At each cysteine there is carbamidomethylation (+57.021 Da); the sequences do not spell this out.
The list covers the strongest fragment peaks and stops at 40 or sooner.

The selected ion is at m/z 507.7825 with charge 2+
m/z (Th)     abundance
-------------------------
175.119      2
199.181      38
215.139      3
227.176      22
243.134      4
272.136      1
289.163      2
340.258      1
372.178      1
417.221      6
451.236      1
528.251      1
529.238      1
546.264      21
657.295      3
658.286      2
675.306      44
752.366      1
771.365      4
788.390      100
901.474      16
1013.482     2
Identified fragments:
ion	m/z
y1 +R	175.119
y2 +N	289.163
y3 +Q	417.221
y4 +E	546.264
y5 +E	675.306
y6 +L	788.390
y7 +L	901.474
b2 +LL	227.176
b3 +L	340.258
y2-NH3	272.136
y4-H2O	528.251
y4-NH3	529.238
y5-H2O	657.295
y5-NH3	658.286
y6-NH3	771.365
a2	199.181
LE-CO internal	215.139
LE internal	243.134
LEE internal	372.178
Candidate peptides:
* LLLEEQNR (0.99)
PTMs: none
Molecular formula: C43H75N13O15
Theoretical neutral mass: 1013.5506 Da
Share of listed intensity explained: 99%
Bond coverage: 7 of 7
From protein: Probable ATP-dependent RNA helicase DDX52 (LOC113501635, A0A7E5WD11)

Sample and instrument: The study covers Spodoptera frugiperda and Trichoplusia ni. Recorded for this sample: strain: High Five; material: cells; extract: tryptic peptides, high pH reversed-phase prefractionated; method: MaxQuant Andromeda peak list, HCD FTMS. The digesting enzyme was trypsin. Fragment peaks have been charge-reduced to 1+ wherever their charge could be determined.